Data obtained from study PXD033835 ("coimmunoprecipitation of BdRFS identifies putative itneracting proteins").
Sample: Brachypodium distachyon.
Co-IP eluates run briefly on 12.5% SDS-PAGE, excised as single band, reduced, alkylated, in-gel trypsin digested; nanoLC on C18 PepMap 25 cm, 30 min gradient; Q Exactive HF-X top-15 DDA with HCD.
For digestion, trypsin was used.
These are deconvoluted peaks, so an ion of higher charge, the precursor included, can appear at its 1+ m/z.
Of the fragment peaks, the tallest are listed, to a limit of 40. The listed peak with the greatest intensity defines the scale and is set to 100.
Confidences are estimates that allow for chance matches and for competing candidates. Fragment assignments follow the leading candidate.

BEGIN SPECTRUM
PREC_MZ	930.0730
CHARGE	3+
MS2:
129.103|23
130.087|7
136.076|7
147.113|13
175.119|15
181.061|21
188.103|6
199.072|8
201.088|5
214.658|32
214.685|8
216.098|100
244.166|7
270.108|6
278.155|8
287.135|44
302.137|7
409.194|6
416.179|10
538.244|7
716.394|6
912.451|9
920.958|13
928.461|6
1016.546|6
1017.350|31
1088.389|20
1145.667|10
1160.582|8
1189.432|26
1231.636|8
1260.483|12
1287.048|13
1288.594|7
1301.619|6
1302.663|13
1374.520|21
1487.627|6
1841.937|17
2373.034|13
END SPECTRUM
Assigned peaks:
y1 +K 147.113
y8 1017.350
y9 +A 1088.389
y10 +T 1189.432
y11 +A 1260.483
y12 +N 1374.520
y13 +L 1487.627
y21 2373.034
y23^2+ +AE 1287.048
b2 +SQ 216.098
b3 +A 287.135
b4 +E 416.179
b12 1301.619
y1-H2O 129.103
y1-NH3 130.087
b2-NH3 199.072
b3-NH3 270.108
a2 188.103
imm. Y 136.076
Putative IDs: {"SQAETGEIKGHYLNATAGTC[Carbamidomethyl]EEM[Oxidation]M[Oxidation]K": "probable"}
Modifications: carbamidomethylation on C20, oxidation on M23 and oxidation on M24
Intensity explained: 63%